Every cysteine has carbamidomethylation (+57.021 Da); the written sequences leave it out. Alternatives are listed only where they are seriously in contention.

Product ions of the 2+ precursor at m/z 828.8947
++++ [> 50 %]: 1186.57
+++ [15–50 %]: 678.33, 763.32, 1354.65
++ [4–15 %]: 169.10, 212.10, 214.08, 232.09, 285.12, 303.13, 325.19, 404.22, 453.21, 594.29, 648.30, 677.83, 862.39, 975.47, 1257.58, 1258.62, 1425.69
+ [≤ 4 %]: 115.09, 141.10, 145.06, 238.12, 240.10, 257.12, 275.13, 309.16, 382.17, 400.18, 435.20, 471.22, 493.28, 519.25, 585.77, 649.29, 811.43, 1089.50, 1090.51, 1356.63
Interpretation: SGSAPAPNLVDEDSAAR
Confidence: very high
Chemical formula: C67H109N21O28
Calculated mass: 1655.7751 Da
Mass error: -0.1 ppm
Share of listed intensity explained: 83%
Bond coverage: 12 of 16
Neutral mass: 1655.775 Da
Stretches of unproven order: S1-G2, S14-R17
Assignments:
ion	m/z
int. AP-28	141.10
b2	145.06
int. AP	169.10
int. PN	212.10
b3-18	214.08
b3	232.09
a4	275.13
b4-18	285.12
b4	303.13
int. PNL	325.19
b5-18	382.17
b5	400.18
y4	404.22
b6-18	453.21
b6	471.22
int. PAPNL	493.28
y5	519.25
y6	648.30
y13(2+)	677.83
y7	763.32
y8	862.39
y9	975.47
y10	1089.50
y11	1186.57
y13	1354.65
y14	1425.69

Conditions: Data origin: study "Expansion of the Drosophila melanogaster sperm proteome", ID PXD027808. The biological material was derived from Drosophila melanogaster. Recorded for this sample: strain: w1118; material: sperm from seminal vesicles; time: 7 days old; medium: cornmeal medium. The digest was prepared with trypsin. The data come from Q Exactive.